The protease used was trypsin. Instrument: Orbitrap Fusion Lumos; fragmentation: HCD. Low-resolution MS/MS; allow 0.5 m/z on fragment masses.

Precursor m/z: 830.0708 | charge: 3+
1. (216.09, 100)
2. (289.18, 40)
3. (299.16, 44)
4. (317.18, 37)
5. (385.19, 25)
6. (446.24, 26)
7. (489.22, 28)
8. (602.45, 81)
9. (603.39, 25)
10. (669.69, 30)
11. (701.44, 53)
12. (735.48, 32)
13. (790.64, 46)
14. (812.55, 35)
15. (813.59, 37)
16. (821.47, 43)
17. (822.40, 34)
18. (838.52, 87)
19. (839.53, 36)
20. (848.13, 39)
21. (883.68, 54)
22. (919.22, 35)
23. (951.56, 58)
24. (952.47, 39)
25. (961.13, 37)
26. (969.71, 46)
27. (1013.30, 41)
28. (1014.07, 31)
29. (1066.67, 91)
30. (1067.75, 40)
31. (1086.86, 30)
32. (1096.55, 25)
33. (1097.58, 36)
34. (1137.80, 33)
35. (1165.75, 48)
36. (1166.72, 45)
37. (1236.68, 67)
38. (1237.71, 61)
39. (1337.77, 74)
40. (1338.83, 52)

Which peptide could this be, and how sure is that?
* SQTFSTAADNQTAVDIHVLQGER (0.99)

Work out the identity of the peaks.
b2 at 216.09; a3 at 289.18; b3-H2O at 299.16; b3 at 317.18; b4-H2O at 446.24; y4 at 489.22; y5 at 602.45; y5 13C at 603.39; y12 2+ at 669.69; y6 at 701.44; y14 2+ at 790.64; y7 at 838.52; y7 13C at 839.53; y15 2+ at 848.13; y16 2+ at 883.68; y17 2+ at 919.22; y8 at 951.56; y8 13C at 952.47; y18 2+ at 969.71; y19 2+ at 1013.30; y9 at 1066.67; y9 13C at 1067.75; y20 2+ at 1086.86; y10 at 1165.75; y11 at 1236.68; y11 13C at 1237.71; y12 at 1337.77; y12 13C at 1338.83

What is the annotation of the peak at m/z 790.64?
It is y14 2+ at m/z 790.64: the last 14 residues (NQTAVDIHVLQGER), charge 2+.

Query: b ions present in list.
b2 and b3.